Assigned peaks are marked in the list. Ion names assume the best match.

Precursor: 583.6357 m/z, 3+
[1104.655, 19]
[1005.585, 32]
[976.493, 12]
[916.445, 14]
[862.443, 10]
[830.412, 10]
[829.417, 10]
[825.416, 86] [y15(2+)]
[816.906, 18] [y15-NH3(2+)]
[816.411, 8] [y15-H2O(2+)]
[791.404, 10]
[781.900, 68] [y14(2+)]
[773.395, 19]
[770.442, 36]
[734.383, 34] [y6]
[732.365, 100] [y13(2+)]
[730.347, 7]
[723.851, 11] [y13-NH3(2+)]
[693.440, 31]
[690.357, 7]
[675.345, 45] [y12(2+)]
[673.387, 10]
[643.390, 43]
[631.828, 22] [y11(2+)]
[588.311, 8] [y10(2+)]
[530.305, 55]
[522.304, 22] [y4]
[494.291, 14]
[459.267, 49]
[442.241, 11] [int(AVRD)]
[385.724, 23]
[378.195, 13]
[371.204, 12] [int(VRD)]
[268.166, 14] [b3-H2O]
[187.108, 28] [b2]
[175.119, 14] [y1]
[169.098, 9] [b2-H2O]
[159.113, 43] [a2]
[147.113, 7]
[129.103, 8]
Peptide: VSVNSSAVRDPDFISR (confidence 0.99)
Error: -0.0 ppm; Intensity explained: 56%; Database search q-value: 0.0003; Order not fixed by the main ion series: A7-D10, P11-D12, F13-S15
Apparently also in the isolation window: VVVRPAAPGTGVIAGGAVR [z=3] - y5 = 459.267 | y6 = 530.305 | y7 = 643.390 | b7 = 693.440 | b11 = 1005.585 | b12 = 1104.655

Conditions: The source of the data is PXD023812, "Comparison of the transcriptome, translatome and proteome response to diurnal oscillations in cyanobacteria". organism=Synechocystis sp. PCC 6803 substr. GT-I. Conditions of this sample: strain: PCC 6803 substrain GT-I; material: cells; medium: BG-11; setting: turbidostat photobioreactor, artificial day-night light regime, 7% CO2. Peptides were produced with trypsin as the protease. How were the spectra acquired? On Q Exactive HF, using HCD.